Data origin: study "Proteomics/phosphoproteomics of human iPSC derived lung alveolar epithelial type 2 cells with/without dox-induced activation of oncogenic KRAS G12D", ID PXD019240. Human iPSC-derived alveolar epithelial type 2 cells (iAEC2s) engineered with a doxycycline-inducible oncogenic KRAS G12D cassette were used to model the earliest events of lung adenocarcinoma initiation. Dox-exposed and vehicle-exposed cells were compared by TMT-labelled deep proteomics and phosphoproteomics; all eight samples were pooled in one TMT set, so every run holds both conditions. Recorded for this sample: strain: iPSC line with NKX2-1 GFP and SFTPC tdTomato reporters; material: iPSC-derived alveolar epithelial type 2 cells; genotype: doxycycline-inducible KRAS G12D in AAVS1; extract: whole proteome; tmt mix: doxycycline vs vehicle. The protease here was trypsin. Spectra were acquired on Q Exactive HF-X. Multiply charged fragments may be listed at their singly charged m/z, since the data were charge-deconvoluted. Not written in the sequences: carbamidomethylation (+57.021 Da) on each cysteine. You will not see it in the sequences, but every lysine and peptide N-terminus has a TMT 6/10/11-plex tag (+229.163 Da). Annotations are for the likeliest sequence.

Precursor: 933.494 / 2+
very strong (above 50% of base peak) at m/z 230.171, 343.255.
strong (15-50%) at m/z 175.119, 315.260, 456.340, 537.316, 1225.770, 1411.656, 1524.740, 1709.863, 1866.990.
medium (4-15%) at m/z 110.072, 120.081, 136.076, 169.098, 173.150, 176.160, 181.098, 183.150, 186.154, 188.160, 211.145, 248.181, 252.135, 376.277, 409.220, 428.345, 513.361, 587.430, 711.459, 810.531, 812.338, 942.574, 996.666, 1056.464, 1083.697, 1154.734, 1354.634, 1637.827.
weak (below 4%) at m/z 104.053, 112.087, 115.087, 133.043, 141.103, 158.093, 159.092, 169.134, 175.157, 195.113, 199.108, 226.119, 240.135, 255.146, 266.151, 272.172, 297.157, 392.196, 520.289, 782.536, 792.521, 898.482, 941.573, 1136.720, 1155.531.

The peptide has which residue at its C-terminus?
The residue is arginine (R).

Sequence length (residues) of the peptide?
Residue count: 15.

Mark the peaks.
{"230.171": "cleaved tag", "343.255": "b1", "315.260": "a1", "456.340": "b2", "175.119": "y1", "513.361": "b3", "120.081": "immonium F", "409.220": "y3", "810.531": "b6", "711.459": "b5", "428.345": "a2", "812.338": "y7", "1056.464": "y9", "158.093": "y1-NH3", "133.043": "immonium C(cam)", "792.521": "b6-H2O", "112.087": "immonium R-NH3", "782.536": "a6", "392.196": "y3-NH3", "104.053": "immonium M", "1155.531": "y10", "941.573": "b7"}

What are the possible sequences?
LLGPTVMLGGCEFSR
Chance of being right: 0.99

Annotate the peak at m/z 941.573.
That's b7 at m/z 941.573, in other words the first 7 residues (LLGPTVM), charge 1+.

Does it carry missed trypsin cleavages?
The peptide contains none.